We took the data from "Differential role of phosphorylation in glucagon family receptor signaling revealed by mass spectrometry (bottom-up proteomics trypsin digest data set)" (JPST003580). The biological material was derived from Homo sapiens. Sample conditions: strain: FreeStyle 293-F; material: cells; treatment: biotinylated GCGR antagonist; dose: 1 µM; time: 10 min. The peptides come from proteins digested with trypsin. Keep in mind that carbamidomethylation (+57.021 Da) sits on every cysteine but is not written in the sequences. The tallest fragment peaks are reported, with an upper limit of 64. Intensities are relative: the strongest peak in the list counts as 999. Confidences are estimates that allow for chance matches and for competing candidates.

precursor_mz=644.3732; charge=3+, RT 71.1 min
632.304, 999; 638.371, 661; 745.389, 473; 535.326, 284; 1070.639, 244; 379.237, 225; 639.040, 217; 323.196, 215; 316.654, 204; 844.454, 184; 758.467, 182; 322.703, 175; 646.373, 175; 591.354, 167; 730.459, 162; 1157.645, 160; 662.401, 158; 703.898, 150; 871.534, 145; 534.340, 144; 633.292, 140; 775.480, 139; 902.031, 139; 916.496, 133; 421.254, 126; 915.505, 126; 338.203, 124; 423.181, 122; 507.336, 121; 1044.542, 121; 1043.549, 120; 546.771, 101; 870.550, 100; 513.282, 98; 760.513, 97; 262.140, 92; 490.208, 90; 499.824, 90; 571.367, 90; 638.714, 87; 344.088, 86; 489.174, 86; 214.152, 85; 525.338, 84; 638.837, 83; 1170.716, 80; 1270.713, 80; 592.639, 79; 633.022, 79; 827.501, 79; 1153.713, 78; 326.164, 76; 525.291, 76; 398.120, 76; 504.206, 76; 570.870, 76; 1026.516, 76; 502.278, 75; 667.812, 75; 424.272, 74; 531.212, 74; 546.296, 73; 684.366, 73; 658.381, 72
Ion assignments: a_2 (214.152), y_2 (262.140), y_5^2 (316.654), b_6-H2O^2 (322.703), b_6-NH3^2 (323.196), b_3-NH3 (338.203), b_7-H2O^2 (379.237), int LAVH (421.254), b_5-H2O (507.336), y_9-H2O^2 (513.282), b_5 (525.338), b_10-H2O^2 (535.326), y_5 (632.304), precursor-H2O^3 (638.371), b_6 (662.401), y_12^2 (703.898), y_6 (745.389), b_7-NH3 (758.467), b_7 (775.480), y_7 (844.454), b_8-H2O (870.550), b_8-NH3 (871.534), y_16^2 (902.031), y_8 (915.505), y_9-NH3 (1026.516), y_9 (1043.549), b_10-NH3 (1070.639)
Likeliest peptide: QILAVHLLQAVLPSWDK [very high]
Modifications: none | Chemical formula: C91H147N23O23 | Error: -3.2 ppm | Matched intensity: 61% | Backbone bonds with an ion: 10 of 16 | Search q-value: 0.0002 | Order taken from the database: I2-V5, P13-W15, D16-K17